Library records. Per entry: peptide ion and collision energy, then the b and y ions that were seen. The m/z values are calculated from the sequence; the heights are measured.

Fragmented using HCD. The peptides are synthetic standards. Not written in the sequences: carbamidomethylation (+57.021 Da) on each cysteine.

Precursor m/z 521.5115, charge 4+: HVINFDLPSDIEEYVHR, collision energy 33
[
156.593:1 (y(2) 2+)
175.119:25 (y(1))
206.127:3 (y(3) 2+)
232.634:1 (b(4) 2+)
237.135:50 (b(2))
287.658:4 (y(4) 2+)
306.169:1 (b(5) 2+)
312.178:27 (y(2))
350.219:25 (b(3))
352.180:1 (y(5) 2+)
363.682:3 (b(6) 2+)
411.246:20 (y(3))
415.535:18 (y(10) 3+)
416.701:2 (y(6) 2+)
464.262:51 (b(4))
473.243:6 (y(7) 2+)
530.757:7 (y(8) 2+)
574.273:13 (y(9) 2+)
574.310:29 (y(4))
611.330:30 (b(5))
622.799:64 (y(10) 2+)
679.341:6 (y(11) 2+)
703.352:38 (y(5))
726.357:100 (b(6))
832.395:66 (y(6))
839.441:7 (b(7))
936.494:2 (b(8))
945.479:24 (y(7))
1060.506:32 (y(8))
1147.538:49 (y(9))
1244.591:5 (y(10))
]

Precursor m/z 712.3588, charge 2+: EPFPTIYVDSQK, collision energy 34
[
147.113:13 (y(1))
227.103:16 (b(2))
275.171:8 (y(2))
362.203:38 (y(3))
370.185:1 (y(6) 2+)
374.171:4 (b(3))
471.224:2 (b(4))
477.230:38 (y(4))
525.777:29 (y(9) 2+)
576.299:36 (y(5))
599.311:3 (y(10) 2+)
739.362:100 (y(6))
848.419:1 (b(7))
852.446:52 (y(7))
953.494:47 (y(8))
1050.547:84 (y(9))
1197.615:18 (y(10))
]

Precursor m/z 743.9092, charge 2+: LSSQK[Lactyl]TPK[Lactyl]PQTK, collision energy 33
[
147.113:12 (y(1))
201.123:9 (b(2))
248.160:9 (y(2))
359.193:2 (b(6) 2+)
376.219:2 (y(3))
385.724:4 (y(6) 2+)
416.214:13 (b(4))
473.272:100 (y(4))
600.335:2 (y(9) 2+)
616.330:4 (b(5))
673.388:7 (y(5))
717.378:3 (b(6))
770.441:75 (y(6))
814.430:2 (b(7))
871.488:45 (y(7))
1071.604:23 (y(8))
1286.695:4 (y(10))
1373.727:2 (y(11))
]

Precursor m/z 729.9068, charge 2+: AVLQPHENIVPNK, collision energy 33
[
147.113:66 (y(1))
171.113:38 (b(2))
261.156:16 (y(2))
284.197:28 (b(3))
358.208:100 (y(3))
412.255:12 (b(4))
457.277:15 (y(4))
524.283:9 (y(9) 2+)
889.453:9 (b(8))
1002.537:28 (b(9))
1047.558:44 (y(9))
1101.605:28 (b(10))
]

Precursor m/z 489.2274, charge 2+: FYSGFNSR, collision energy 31
[
175.119:18 (y(1))
262.151:4 (y(2))
311.139:9 (b(2))
334.162:2 (y(6) 2+)
376.194:6 (y(3))
398.171:2 (b(3))
455.193:1 (b(4))
523.262:4 (y(4))
580.284:17 (y(5))
667.316:100 (y(6))
803.336:1 (b(7))
830.379:18 (y(7))
]

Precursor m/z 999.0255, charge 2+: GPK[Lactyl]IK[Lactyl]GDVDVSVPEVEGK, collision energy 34
[
147.113:16 (y(1))
155.081:7 (b(2))
204.134:9 (y(2))
333.177:12 (y(3))
355.198:100 (b(3))
432.245:16 (y(4))
468.282:15 (b(4))
561.288:5 (y(5))
658.341:87 (y(6))
668.398:7 (b(5))
757.409:8 (y(7))
844.441:12 (y(8))
943.509:6 (y(9))
1054.542:6 (b(9))
1058.536:5 (y(10))
1329.653:11 (y(13))
1529.769:10 (y(14))
]

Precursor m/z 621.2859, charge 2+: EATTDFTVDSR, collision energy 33
[
175.119:24 (y(1))
201.087:24 (b(2))
262.151:100 (y(2))
302.135:4 (b(3))
377.178:21 (y(3))
476.246:46 (y(4))
577.294:60 (y(5))
724.362:84 (y(6))
839.389:84 (y(7))
940.437:54 (y(8))
1041.485:42 (y(9))
1112.522:4 (y(10))
]

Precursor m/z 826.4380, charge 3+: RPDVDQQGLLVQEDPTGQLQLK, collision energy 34
[
147.113:53 (y(1))
254.161:5 (b(2))
260.197:10 (y(2))
369.188:7 (b(3))
388.255:14 (y(3))
420.204:10 (b(7) 2+)
442.764:16 (y(8) 2+)
448.715:41 (b(8) 2+)
468.257:13 (b(4))
501.340:11 (y(4))
505.257:19 (b(9) 2+)
561.799:13 (b(10) 2+)
583.283:24 (b(5))
686.420:18 (y(6))
711.342:10 (b(6))
739.884:14 (b(13) 2+)
787.467:10 (y(7))
791.446:10 (y(14) 2+)
839.401:8 (b(7))
884.520:100 (y(8))
896.422:68 (b(8))
999.547:38 (y(9))
1005.529:7 (y(18) 2+)
1009.506:91 (b(9))
1122.590:69 (b(10))
1128.589:23 (y(10))
1221.659:25 (b(11))
1256.648:15 (y(11))
1349.717:10 (b(12))
1355.717:13 (y(12))
1593.787:10 (b(14))
]

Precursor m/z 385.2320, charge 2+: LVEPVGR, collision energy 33
[
175.119:17 (y(1))
213.160:26 (b(2))
214.634:9 (y(4) 2+)
232.140:21 (y(2))
331.209:11 (y(3))
342.202:1 (b(3))
428.262:100 (y(4))
557.304:54 (y(5))
656.373:16 (y(6))
]

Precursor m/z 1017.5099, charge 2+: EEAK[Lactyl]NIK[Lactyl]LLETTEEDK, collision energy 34
[
147.113:28 (y(1))
259.092:28 (b(2))
262.140:26 (y(2))
391.182:22 (y(3))
520.225:19 (y(4))
621.273:44 (y(5))
722.320:54 (y(6))
757.373:19 (b(6))
851.363:54 (y(7))
964.447:77 (y(8))
1077.531:62 (y(9))
1277.647:100 (y(10))
1390.731:28 (y(11))
1504.774:38 (y(12))
]

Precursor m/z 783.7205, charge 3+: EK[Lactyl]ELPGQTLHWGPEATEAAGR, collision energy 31
[
175.119:35 (y(1))
232.140:8 (y(2))
303.178:3 (y(3))
330.166:25 (b(2))
363.687:1 (b(6) 2+)
451.222:1 (y(9) 2+)
459.209:42 (b(3))
503.257:3 (y(5))
572.293:5 (b(4))
603.312:8 (b(10) 2+)
641.302:5 (y(12) 2+)
675.342:2 (y(7))
696.351:5 (b(11) 2+)
697.844:1 (y(13) 2+)
726.367:4 (b(6))
748.368:6 (y(14) 2+)
840.908:6 (y(16) 2+)
889.434:100 (y(17) 2+)
901.437:15 (y(9))
923.952:4 (b(16) 2+)
945.977:13 (y(18) 2+)
955.473:3 (b(8))
958.459:40 (y(10))
1010.498:8 (y(19) 2+)
1068.557:10 (b(9))
1144.538:17 (y(11))
1281.597:8 (y(12))
1391.695:4 (b(11))
1394.681:1 (y(13))
1495.729:1 (y(14))
1745.849:1 (b(15))
]

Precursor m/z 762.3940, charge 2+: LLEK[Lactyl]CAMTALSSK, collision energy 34
[
147.113:36 (y(1))
227.175:100 (b(2))
234.145:33 (y(2))
321.177:78 (y(3))
356.218:20 (b(3))
434.261:45 (y(4))
505.298:46 (y(5))
556.334:14 (b(4))
606.346:69 (y(6))
737.386:63 (y(7))
808.423:100 (y(8))
]